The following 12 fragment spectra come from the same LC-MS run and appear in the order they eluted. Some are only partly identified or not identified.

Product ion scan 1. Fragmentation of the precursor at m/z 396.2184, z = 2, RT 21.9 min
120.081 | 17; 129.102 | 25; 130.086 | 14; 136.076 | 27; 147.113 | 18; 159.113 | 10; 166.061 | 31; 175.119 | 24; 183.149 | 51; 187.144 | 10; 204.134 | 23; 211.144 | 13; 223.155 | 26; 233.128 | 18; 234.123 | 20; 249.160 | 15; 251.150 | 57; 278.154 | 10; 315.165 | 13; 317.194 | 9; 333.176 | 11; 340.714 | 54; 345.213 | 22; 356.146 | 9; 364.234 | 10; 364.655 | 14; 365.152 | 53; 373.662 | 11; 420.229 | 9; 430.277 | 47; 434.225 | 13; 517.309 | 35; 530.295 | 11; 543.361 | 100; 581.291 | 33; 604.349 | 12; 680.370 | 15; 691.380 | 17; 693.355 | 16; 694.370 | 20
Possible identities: {"PIFTEGK": "very high"}
Peak identities: 120.081 -> imm F, 129.102 -> y1-H2O, 130.086 -> y1-NH3, 147.113 -> y1, 183.149 -> a2, 204.134 -> y2, 211.144 -> b2, 315.165 -> y3-H2O, 333.176 -> y3, 434.225 -> y4, 581.291 -> y5, 694.370 -> y6

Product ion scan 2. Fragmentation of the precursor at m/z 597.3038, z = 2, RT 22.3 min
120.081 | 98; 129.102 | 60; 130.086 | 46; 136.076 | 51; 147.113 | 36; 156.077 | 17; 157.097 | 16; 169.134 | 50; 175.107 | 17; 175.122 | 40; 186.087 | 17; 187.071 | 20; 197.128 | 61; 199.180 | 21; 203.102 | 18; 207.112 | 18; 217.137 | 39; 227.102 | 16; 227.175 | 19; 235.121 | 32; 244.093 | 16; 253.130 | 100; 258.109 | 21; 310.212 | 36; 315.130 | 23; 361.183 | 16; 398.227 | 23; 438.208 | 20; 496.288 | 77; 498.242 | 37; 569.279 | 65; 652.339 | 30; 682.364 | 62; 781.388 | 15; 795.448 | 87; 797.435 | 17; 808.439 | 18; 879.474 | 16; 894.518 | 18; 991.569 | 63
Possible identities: {"AGGEAGVTLGQPH": "very high"}
Peak identities: 156.077 -> y1, 186.087 -> b3, 235.121 -> y2-H2O, 253.130 -> y2, 315.130 -> b4, 438.208 -> y4, 652.339 -> y6, 808.439 -> y8, 879.474 -> y9

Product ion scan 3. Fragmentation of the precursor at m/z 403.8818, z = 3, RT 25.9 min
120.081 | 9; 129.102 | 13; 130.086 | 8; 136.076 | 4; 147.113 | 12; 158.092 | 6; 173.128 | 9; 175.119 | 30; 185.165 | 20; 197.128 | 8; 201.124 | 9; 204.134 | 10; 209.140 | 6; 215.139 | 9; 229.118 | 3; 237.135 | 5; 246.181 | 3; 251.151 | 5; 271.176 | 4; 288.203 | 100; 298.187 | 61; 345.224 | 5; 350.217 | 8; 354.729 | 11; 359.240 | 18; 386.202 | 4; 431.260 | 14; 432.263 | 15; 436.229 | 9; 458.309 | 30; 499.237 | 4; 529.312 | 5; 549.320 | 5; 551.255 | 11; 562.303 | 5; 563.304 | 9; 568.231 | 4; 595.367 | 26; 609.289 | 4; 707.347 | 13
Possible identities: {"IVDDHTPWVK": "high"}
Peak identities: 129.102 -> y1-H2O, 130.086 -> y1-NH3, 147.113 -> y1, 185.165 -> a2, 246.181 -> y2, 432.263 -> y3, 499.237 -> y8++, 529.312 -> y4

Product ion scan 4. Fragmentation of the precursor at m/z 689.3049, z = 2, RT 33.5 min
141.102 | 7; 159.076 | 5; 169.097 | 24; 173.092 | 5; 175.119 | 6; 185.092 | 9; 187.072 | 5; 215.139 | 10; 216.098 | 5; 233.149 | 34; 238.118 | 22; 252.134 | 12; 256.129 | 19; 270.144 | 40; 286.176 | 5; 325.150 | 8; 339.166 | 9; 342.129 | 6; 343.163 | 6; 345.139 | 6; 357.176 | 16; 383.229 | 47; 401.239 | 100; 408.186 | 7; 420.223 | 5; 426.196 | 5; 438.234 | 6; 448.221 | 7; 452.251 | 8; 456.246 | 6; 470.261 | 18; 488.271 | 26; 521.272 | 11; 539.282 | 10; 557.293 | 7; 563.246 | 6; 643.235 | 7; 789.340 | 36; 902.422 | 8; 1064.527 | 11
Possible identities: {"MSQELPEDWDK": "moderate"}
Peak identities: 448.221 -> y3, 563.246 -> y4, 789.340 -> y6, 902.422 -> y7

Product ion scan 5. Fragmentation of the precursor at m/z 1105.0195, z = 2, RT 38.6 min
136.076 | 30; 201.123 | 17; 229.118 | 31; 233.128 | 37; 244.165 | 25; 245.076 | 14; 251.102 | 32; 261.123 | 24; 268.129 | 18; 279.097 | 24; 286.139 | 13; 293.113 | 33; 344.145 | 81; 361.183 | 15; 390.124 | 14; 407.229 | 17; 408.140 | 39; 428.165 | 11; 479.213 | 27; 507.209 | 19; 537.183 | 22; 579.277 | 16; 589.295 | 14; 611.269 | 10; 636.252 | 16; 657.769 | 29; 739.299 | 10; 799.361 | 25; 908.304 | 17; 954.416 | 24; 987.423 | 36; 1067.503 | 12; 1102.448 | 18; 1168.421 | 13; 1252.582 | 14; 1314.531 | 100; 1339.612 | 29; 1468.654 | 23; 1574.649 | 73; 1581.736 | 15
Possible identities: {"PSTVNELESGQISYDEVGER": "high"}
Peak identities: 136.076 -> imm Y, 268.129 -> b3-H2O, 286.139 -> b3, 344.145 -> internal DEV, 361.183 -> y3, 408.140 -> internal YDE, 479.213 -> internal ISYD, 507.209 -> internal YDEV, 589.295 -> y5, 611.269 -> b6-NH3, 954.416 -> y8, 1067.503 -> y9, 1252.582 -> y11, 1339.612 -> y12, 1468.654 -> y13, 1581.736 -> y14

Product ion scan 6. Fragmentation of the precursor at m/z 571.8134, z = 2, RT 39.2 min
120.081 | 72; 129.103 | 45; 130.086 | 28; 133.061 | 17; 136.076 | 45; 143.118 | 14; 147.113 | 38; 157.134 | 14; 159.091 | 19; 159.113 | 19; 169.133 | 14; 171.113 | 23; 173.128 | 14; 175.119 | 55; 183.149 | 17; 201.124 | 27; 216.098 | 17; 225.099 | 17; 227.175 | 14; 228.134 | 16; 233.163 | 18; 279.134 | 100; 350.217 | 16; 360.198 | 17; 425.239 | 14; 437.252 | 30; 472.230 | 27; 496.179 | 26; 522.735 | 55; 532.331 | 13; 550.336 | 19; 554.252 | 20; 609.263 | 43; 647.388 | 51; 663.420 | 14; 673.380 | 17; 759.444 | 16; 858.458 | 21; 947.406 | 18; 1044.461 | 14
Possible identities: {"VIHSILNSPY": "very high"}
Peak identities: 136.076 -> imm Y, 279.134 -> y2, 350.217 -> b3, 437.252 -> b4, 550.336 -> b5, 663.420 -> b6

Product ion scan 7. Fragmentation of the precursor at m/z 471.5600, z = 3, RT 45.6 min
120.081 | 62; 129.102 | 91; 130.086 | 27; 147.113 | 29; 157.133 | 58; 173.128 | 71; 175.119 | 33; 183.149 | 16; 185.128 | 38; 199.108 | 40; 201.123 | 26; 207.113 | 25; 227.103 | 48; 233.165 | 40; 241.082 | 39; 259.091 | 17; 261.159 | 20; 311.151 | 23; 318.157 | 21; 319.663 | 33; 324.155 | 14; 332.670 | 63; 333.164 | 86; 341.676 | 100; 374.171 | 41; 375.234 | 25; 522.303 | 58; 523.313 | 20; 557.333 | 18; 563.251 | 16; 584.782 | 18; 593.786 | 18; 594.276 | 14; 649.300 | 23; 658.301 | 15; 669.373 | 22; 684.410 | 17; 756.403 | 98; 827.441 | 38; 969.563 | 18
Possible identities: {"PEFLEDPSVLTK with a calcium ion in place of two protons (+37.947 Da) (unlocalised)": "low"}
Peak identities: 120.081 -> imm F, 129.102 -> y1-H2O, 130.086 -> y1-NH3, 147.113 -> y1, 199.108 -> a2, 227.103 -> b2, 374.171 -> b3, 584.782 -> y10-H2O++, 593.786 -> y10++, 649.300 -> y11-H2O++, 658.301 -> y11++

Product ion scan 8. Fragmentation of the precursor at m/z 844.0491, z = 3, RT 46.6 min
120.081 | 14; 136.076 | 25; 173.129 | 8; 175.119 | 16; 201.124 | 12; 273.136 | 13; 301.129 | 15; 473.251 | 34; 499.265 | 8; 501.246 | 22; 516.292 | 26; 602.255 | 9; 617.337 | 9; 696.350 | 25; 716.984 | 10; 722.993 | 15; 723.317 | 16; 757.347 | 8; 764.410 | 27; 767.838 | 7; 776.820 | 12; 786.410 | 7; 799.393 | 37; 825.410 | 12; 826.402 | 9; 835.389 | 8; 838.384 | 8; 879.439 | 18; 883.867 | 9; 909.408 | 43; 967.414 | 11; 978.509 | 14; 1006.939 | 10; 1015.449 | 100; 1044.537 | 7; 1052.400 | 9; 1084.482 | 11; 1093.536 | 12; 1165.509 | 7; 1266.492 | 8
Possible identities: {"VTYHPDGPEGQAYDVDFTPPFR plus a sodium ion in place of a proton (+21.982 Da), site not determined": "high"}
Peak identities: 120.081 -> imm F, 136.076 -> imm Y, 173.129 -> a2, 175.119 -> y1, 201.124 -> b2, 273.136 -> internal YH-CO, 301.129 -> internal YH, 473.251 -> a4, 499.265 -> y4-NH3, 501.246 -> b4, 516.292 -> y4, 602.255 -> b11++, 617.337 -> y5, 722.993 -> y19+++, 764.410 -> y6, 776.820 -> b14++, 879.439 -> y7, 883.867 -> b16++, 909.408 -> y16++, 978.509 -> y8, 1006.939 -> y18-NH3++, 1015.449 -> y18++, 1093.536 -> y9, 1165.509 -> y20++

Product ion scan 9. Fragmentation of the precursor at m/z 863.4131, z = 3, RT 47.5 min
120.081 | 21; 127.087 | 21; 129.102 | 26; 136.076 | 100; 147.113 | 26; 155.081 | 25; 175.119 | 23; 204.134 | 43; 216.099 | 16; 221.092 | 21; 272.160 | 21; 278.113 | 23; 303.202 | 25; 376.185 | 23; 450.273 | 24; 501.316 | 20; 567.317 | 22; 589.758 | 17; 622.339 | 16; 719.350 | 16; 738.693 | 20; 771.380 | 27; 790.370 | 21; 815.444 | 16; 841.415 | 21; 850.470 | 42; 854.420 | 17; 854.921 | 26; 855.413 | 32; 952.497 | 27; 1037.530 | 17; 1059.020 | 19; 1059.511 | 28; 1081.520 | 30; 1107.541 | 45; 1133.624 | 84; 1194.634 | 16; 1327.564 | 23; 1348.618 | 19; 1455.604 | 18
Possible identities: {"YGGPPPDSVYSGQQPSVGTEIFVGK + a sodium ion in place of a proton (+21.982 Da) (site open)": "low"}
Peak identities: 120.081 -> imm F, 127.087 -> internal GP-CO, 129.102 -> y1-H2O, 136.076 -> imm Y, 147.113 -> y1, 155.081 -> internal GP, 204.134 -> y2, 221.092 -> b2, 278.113 -> b3, 303.202 -> y3, 450.273 -> y4, 567.317 -> y11++, 622.339 -> y12-H2O++, 850.470 -> y8, 1059.020 -> y20++, 1107.541 -> y21++, 1133.624 -> y11, 1327.564 -> b13, 1455.604 -> b14

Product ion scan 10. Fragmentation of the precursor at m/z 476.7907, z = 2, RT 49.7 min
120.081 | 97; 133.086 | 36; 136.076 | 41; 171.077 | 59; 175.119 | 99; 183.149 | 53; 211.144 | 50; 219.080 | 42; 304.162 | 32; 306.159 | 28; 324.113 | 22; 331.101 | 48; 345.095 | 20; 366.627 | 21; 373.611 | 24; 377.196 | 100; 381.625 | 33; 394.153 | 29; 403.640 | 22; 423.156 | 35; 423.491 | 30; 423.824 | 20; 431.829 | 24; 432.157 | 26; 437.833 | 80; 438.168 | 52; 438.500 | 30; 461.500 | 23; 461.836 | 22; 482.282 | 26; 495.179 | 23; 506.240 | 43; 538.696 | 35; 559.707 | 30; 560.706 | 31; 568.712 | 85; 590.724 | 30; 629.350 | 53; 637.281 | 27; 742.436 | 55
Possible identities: {"PLIFHLGR": "very high"}
Peak identities: 120.081 -> imm F, 175.119 -> y1, 183.149 -> a2, 211.144 -> b2, 482.282 -> y4, 629.350 -> y5, 742.436 -> y6

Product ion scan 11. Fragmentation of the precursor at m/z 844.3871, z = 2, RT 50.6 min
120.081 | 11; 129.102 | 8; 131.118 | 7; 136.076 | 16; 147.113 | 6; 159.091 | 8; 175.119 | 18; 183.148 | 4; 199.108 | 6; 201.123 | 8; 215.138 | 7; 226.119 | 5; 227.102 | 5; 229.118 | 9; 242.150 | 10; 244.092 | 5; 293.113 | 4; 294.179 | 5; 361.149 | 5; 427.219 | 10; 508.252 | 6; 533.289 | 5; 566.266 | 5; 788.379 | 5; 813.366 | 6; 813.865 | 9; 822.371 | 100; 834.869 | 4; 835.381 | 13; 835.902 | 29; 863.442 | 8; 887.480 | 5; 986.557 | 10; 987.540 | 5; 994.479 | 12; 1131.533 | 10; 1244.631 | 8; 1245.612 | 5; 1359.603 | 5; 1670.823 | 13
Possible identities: {"TPLSEAEFEEIMNR with a sodium ion in place of a proton (+21.982 Da) (unlocalised)": "low"}
Peak identities: 120.081 -> imm F, 175.119 -> y1, 199.108 -> b2, 294.179 -> b3-H2O, 533.289 -> y4, 835.381 -> precursor-H2O++

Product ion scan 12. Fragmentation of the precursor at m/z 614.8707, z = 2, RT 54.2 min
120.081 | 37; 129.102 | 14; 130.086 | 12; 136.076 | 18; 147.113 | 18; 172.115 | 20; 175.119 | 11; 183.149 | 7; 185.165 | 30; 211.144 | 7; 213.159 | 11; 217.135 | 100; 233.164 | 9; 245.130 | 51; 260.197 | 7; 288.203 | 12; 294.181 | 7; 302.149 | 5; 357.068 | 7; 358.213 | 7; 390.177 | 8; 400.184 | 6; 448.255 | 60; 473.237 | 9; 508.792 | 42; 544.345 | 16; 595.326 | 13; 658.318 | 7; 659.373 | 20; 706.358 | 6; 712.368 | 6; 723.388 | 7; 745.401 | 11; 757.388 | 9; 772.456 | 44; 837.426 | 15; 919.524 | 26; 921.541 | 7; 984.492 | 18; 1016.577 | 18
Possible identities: {"PPLVTTNFLVK": "low"}
Peak identities: 120.081 -> imm F, 129.102 -> y1-H2O, 130.086 -> y1-NH3, 147.113 -> y1, 921.541 -> y8

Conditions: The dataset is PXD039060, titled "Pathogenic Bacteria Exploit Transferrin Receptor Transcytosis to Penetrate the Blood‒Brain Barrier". Sample: Homo sapiens. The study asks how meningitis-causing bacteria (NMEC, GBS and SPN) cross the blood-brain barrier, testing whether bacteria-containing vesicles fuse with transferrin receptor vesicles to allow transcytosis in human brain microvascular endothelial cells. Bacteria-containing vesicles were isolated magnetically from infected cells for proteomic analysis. Recorded for this sample: strain: HBMEC (human brain microvascular endothelial cells). The protein sample was treated with trypsin for digestion. Note that the data were acquired on Q Exactive HF with HCD fragmentation.